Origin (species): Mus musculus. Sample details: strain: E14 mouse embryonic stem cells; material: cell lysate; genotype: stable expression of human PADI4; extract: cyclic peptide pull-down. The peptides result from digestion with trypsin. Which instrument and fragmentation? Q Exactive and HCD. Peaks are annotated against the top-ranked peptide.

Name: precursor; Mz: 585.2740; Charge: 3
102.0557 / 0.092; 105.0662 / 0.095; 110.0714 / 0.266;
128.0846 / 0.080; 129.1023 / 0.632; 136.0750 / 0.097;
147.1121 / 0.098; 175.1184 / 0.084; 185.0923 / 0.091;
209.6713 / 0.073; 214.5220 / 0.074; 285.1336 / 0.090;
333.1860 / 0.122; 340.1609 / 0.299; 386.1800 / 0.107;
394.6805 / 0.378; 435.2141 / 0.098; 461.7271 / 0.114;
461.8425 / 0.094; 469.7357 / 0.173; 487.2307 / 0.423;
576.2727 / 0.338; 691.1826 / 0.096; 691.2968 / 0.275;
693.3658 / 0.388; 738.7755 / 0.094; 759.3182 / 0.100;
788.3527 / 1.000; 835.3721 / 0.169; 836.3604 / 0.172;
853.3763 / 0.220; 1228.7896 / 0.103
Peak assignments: 788.3527: y7, 394.6805: y7^2+, 576.2727: y5, 691.2968: y6, 110.0714: Imm-H, 853.3763: b8, 836.3604: b8-NH3, 835.3721: b8-H2O, 333.1860: y3, 102.0557: Imm-E, 175.1184: y1
First choice: SQGLHENSIPDNETGR - 90%
PTMs: none; Chemical formula: C70H112N24O29; Calculated mass: 1752.8027 Da; Cleavages seen: 6 of 15; Observed mass: 1752.800 Da; Order not fixed by the main ion series: S1-S8, N12-E13, T14-G15